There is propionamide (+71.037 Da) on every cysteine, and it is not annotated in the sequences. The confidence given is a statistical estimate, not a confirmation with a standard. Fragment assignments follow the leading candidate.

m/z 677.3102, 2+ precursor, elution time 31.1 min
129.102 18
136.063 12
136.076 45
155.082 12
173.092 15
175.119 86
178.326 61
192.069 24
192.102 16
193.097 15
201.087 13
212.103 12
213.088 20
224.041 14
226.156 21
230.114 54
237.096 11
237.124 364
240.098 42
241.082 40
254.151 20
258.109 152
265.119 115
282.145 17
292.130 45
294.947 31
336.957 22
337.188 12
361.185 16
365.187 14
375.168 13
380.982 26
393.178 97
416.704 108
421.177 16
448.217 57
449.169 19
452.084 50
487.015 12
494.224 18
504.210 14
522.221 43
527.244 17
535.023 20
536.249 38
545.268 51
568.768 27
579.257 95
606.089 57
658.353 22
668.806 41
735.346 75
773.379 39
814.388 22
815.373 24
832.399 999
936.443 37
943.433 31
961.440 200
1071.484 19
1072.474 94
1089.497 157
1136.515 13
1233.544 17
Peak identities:
m/z 175.12: y1
m/z 361.19: y3
m/z 448.22: y4
m/z 579.26: y5
m/z 735.35: y7
m/z 832.40: y8
m/z 416.70: y8(2+)
m/z 961.44: y9
m/z 1089.50: y10
m/z 265.12: b2
m/z 393.18: b3
m/z 522.22: b4
m/z 814.39: y8-18
m/z 815.37: y8-17
m/z 943.43: y9-18
m/z 1071.48: y10-18
m/z 1072.47: y10-17
m/z 536.25: y10-18(2+)
m/z 375.17: b3-18
m/z 504.21: b4-18
m/z 237.12: a2
m/z 365.19: a3
m/z 494.22: a4
m/z 155.08: int PG
m/z 230.11: int QE-28
m/z 240.10: int QE-18
m/z 254.15: int PGV
m/z 258.11: int QE
m/z 292.13: int YQ
m/z 136.08: imm Y
Peptide call: TYQEPGVMSADR
Match probability: 99%
Next best: none
PTMs: none
Chemical formula: C56H88N16O21S
Calculated monoisotopic mass: 1352.6031 Da
Mass error: +2.1 ppm
Matched intensity: 79%
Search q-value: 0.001
Neutral mass: 1352.606 Da
Specificity: one end was not made by the enzyme
Stretches of unproven order: T1-Y2, G6-V7, A10-D11

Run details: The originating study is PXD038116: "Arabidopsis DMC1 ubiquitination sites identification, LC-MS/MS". Digest: trypsin. Which instrument? Orbitrap Fusion Lumos.